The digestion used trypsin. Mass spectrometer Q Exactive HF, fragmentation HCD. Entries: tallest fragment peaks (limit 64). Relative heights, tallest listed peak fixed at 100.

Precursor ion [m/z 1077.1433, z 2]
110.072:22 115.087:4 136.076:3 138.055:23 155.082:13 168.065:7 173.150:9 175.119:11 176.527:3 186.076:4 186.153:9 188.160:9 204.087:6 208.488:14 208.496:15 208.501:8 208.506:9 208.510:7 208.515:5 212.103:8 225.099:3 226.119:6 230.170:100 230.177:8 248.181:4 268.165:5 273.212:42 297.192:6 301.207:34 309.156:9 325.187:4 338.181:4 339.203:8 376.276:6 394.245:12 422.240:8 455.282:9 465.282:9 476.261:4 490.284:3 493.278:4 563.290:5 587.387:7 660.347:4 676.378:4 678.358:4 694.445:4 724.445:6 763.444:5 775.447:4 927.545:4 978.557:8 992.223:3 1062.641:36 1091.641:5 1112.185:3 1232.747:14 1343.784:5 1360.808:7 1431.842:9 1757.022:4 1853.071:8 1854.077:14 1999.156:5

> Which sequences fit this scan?
(+229.16)-APGPGLAQGLPQLHSLVLR
Estimated probability: 0.99

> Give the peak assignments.
  110.072 immonium H
  175.119 y1
  212.103 internal-GPG
  230.170 tag ion
  268.165 internal-PGL
  273.212 a1
  301.207 b1
  309.156 internal-PGPG
  325.187 internal-GPGL
  338.181 internal-LHS
  339.203 internal-LPQ
  422.240 internal-PGPGL
  455.282 b3
  476.261 internal-PQLH
  493.278 internal-PGPGLA
  563.290 internal-PQLHS
  587.387 y5
  676.378 internal-PQLHSL
  724.445 y6
  978.557 b9
  1062.641 y9
  1091.641 b10
  1232.747 y11
  1343.784 y12-NH3
  1360.808 y12
  1431.842 y13
  1853.071 y18
  1854.077 y18 isotope

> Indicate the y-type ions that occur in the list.
y1, y5, y6, y9, y11, y12, y13 and y18.

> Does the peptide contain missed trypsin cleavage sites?
No, none.

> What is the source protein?
Leucine-rich repeat-containing protein 47 (LRRC47, Q8N1G4), residues 65 to 83.

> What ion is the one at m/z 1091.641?
What appears at m/z 1091.641 is b10, namely the first 10 residues (APGPGLAQGL), charge 1+.